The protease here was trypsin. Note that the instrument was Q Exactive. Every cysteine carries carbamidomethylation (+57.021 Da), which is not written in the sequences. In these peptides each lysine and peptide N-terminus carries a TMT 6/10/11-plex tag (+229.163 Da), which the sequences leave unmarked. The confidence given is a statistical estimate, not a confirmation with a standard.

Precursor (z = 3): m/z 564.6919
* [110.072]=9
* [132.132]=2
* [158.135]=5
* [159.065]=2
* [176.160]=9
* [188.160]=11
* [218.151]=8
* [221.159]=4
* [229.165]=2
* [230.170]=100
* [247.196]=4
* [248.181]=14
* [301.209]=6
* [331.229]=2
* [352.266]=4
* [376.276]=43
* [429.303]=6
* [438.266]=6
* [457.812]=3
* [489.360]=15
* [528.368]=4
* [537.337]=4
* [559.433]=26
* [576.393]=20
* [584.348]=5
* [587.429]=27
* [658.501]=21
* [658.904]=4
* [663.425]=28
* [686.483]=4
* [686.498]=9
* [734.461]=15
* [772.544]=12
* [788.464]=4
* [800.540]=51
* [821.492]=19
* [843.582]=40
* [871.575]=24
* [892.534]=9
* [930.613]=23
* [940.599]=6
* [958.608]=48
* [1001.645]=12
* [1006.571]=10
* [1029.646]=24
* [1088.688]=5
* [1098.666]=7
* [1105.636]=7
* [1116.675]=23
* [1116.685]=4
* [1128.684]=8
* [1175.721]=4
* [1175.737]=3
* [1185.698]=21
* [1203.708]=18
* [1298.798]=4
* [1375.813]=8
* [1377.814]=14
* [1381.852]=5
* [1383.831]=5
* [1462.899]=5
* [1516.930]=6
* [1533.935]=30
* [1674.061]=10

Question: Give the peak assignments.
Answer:
376.276  y1 +K
489.360  y2 +L
576.393  y3 +S
663.425  y4 +S
734.461  y5 +A
821.492  y6 +S
892.534  y7 +A
1006.571  y8 +N
1105.636  y9 +V
587.429  b1 +K
686.498  b2 +V
800.540  b3 +N
871.575  b4 +A
958.608  b5 +S
1029.646  b6 +A
1116.675  b7 +S
1203.708  b8 +S
658.904  b9++ +L
940.599  b5-H2O
1098.666  b7-H2O
1185.698  b8-H2O
559.433  a1
658.501  a2
772.544  a3
843.582  a4
930.613  a5
1001.645  a6
1088.688  a7
1175.721  a8
230.170  whole tag

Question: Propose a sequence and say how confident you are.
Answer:
- KVNASASSLK (prob. 0.99)